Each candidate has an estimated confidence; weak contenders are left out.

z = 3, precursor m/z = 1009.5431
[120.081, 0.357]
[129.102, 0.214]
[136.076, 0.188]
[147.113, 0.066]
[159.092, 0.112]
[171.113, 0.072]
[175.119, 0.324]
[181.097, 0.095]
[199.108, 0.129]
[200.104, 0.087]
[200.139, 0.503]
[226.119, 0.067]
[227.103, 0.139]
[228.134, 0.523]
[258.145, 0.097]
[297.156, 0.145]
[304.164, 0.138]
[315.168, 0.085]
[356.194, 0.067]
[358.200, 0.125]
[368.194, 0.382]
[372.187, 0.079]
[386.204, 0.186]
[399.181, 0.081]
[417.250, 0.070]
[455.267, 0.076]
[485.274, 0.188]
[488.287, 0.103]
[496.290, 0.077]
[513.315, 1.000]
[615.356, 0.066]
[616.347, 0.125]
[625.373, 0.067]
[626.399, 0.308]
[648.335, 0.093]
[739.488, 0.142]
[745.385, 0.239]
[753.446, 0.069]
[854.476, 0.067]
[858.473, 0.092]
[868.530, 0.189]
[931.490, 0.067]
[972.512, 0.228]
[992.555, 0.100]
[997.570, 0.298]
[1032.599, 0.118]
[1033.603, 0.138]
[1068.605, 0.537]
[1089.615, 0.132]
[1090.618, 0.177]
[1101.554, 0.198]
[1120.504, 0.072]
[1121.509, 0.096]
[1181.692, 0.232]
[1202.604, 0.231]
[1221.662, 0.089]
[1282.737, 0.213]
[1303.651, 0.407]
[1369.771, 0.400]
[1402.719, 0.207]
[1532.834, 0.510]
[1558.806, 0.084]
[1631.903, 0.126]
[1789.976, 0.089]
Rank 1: GVAQVGLQTGVPTIFGVVTTENIEQAIER
Confidence: 99%
Modifications: none
Calculated monoisotopic mass: 3025.6084 Da
Intensity explained: 42%
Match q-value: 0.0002
Neutral mass: 3025.607 Da
Explained peaks: 228.134 b(3), 200.139 a(3), 1303.651 y(11), 120.081 imm F, 175.119 y(1), 745.385 y(6), 1202.604 y(10), 972.512 y(8), 129.102 a(2), 1402.719 y(12), 1101.554 y(9), 386.204 int. QTGV, 1090.618 b(12)-H2O M+1, 304.164 y(2), 1089.615 b(12)-H2O, 616.347 y(5), 488.287 y(4), 992.555 b(11)-H2O, 258.145 int. TGV, 858.473 y(7), 1558.806 y(14), 455.267 b(5), 417.250 y(3), 625.373 b(7), 854.476 b(9), 356.194 b(4), 615.356 int. PTIFGV

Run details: Protease for the digest: trypsin. Run on Q Exactive HF, fragmented with HCD.